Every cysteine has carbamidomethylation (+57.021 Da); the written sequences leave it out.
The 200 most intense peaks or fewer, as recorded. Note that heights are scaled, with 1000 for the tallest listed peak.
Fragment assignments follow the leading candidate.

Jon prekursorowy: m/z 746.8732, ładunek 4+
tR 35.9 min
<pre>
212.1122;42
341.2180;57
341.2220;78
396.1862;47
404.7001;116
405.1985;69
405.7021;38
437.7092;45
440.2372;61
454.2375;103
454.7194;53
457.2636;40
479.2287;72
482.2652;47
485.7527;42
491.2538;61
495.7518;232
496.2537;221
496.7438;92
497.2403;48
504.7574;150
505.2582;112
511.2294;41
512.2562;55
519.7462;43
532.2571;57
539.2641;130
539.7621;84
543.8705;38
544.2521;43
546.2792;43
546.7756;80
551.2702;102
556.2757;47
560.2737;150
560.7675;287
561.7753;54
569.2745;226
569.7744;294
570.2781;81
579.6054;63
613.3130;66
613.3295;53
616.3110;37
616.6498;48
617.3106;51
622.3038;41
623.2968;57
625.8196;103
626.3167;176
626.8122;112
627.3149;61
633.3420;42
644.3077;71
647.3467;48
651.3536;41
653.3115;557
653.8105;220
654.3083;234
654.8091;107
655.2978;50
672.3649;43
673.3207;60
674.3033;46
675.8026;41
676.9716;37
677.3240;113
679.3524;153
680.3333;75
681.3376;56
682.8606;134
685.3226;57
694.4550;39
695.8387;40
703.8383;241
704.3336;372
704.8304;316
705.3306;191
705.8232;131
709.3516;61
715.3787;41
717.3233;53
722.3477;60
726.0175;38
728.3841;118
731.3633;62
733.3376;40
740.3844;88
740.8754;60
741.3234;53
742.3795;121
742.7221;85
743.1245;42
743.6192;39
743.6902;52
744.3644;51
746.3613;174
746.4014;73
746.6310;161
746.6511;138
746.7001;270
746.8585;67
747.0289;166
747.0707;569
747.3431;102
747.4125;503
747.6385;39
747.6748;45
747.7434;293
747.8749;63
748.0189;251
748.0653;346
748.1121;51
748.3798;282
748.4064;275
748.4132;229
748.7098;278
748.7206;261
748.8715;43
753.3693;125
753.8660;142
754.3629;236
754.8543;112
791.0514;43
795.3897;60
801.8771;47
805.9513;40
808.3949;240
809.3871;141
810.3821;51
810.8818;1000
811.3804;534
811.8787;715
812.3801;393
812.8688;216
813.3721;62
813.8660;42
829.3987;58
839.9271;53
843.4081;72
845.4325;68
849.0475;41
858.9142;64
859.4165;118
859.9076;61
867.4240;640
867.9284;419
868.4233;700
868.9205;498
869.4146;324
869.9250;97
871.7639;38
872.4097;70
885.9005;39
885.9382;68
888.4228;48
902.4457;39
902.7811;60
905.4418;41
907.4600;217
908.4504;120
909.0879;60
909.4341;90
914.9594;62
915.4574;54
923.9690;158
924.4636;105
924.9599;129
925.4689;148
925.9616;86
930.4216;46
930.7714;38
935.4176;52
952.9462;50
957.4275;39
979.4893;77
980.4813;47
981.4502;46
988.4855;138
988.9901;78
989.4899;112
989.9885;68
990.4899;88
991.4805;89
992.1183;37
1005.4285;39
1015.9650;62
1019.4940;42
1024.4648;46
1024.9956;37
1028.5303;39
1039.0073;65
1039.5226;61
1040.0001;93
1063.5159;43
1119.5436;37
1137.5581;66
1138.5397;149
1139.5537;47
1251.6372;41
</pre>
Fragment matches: 704.3336 y12++, 704.8304 y12++ isotope, 569.7744 b11++ isotope, 560.7675 b11-NH3++, 808.3949 b8, 754.3629 y13++ isotope, 495.7518 b10-H2O++, 569.2745 b11++, 496.2537 b10-H2O++ isotope, 907.4600 b9, 705.3306 y12++ 2nd isotope, 679.3524 b7, 504.7574 b10++, 560.2737 b11-H2O++, 753.8660 y13++, 742.3795 p-H2O++++, 859.4165 y15-NH3++, 404.7001 b8++, 505.2582 b10++ isotope, 454.2375 b9++, 625.8196 b12++, 991.4805 b10-NH3, 570.2781 b11++ 2nd isotope, 405.1985 b8++ isotope, 1137.5581 b11, 858.9142 y15-H2O++, 731.3633 b14-NH3++, 1039.5226 y18++, 341.2180 y3, 839.9271 b16++, 617.3106 b12-NH3++, 616.6498 y16+++, 396.1862 b8-NH3++, 651.3536 a7, 457.2636 TEII internal, 405.7021 b8++ 2nd isotope, 1119.5436 b11-H2O
Best hit: SIHNGGIEVTEIIDVTPM[Oxidation]PHNGCRPPK 90%
Molecular formula: C127H206N38O41S2
Monoisotopic mass: 2983.4644 Da
Error: -0.2 ppm
Matched intensity: 20%
Backbone bonds with an ion: 10 of 26
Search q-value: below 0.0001
Source protein: Small ribosomal subunit protein uS11 (rpsK, A0A1G5J9A0)
Neutral mass: 2983.464 Da

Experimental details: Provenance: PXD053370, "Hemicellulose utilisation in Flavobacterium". Sample: Flavobacterium sp. F52. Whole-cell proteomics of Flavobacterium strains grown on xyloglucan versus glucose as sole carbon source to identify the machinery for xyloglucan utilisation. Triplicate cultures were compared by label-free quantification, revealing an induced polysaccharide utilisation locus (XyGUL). Sample details: strain: DSM2064 (UW101); material: whole cells; medium: minimal A medium with glucose. Peptides were produced with trypsin as the protease. Mass spectrometer: Orbitrap Fusion.